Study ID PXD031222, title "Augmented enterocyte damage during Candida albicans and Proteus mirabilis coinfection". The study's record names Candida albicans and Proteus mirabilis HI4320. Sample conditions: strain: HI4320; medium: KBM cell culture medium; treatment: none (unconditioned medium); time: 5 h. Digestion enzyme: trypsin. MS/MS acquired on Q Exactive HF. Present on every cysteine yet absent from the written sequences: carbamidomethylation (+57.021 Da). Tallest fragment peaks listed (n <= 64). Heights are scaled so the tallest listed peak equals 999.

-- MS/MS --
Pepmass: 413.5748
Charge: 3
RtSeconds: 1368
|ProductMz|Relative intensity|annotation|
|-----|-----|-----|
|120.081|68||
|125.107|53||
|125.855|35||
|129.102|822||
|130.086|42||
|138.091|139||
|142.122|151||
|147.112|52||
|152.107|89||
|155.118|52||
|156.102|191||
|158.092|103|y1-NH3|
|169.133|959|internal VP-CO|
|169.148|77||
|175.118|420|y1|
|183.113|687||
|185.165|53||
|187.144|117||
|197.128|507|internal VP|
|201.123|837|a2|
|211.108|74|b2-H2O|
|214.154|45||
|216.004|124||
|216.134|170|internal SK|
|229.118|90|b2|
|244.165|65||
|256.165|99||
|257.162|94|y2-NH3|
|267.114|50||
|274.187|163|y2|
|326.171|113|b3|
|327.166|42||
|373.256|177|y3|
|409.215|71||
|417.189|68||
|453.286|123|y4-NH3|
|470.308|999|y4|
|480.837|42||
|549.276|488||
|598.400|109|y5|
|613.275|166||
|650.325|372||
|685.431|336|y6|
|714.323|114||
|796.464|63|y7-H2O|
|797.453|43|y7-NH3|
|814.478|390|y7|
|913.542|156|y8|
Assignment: EVPVESKPVVR
Conf.: 0.99
Formula: C55H95N15O17
Calculated monoisotopic mass: 1237.7030 Da
Precursor mass error: -0.4 ppm
Backbone bonds with an ion: 9 of 10
Source protein: Autonomous glycyl radical cofactor (grcA, B4F057)
Location: 56-66
Species: Proteus mirabilis
Observed mass: 1237.703 Da
Order taken from the database: E1-V2